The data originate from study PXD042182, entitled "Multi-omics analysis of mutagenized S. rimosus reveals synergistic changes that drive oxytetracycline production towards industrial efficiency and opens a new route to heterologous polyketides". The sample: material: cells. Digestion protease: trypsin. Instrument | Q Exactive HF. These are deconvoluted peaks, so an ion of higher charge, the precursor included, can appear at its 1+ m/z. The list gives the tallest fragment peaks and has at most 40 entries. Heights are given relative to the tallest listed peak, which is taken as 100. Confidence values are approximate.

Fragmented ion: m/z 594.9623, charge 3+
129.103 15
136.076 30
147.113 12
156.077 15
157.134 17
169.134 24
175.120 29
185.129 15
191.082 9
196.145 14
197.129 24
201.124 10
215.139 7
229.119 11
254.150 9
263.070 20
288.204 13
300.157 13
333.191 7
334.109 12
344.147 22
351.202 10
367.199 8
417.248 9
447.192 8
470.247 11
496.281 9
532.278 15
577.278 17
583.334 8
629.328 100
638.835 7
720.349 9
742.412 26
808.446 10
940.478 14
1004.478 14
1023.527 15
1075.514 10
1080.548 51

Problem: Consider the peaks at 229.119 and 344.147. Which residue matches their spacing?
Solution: Delta = 115.028; match: aspartate (D) (residue mass 115.027).

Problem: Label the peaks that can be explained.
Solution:
175.120 y1+ +R
333.191 y3+ +TG
470.247 y4+ +H
583.334 y5+ +L
1023.527 y9+
1080.548 y10+ +G
638.835 y12++ +PV
229.119 b2+ +LD
344.147 b3+ +D
201.124 a2+
254.150 int. PVG
351.202 int. PVGP
136.076 imm. Y

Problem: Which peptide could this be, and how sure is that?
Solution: LDDYPVGPDDILHTGR
P(correct): 99%

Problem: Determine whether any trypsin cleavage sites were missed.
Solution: Zero.

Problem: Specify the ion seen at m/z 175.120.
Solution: m/z 175.120 represents y1+, namely the last residue (R), charge 1+.

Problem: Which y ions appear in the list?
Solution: y1, y3, y4, y5, y9, y10 and y12.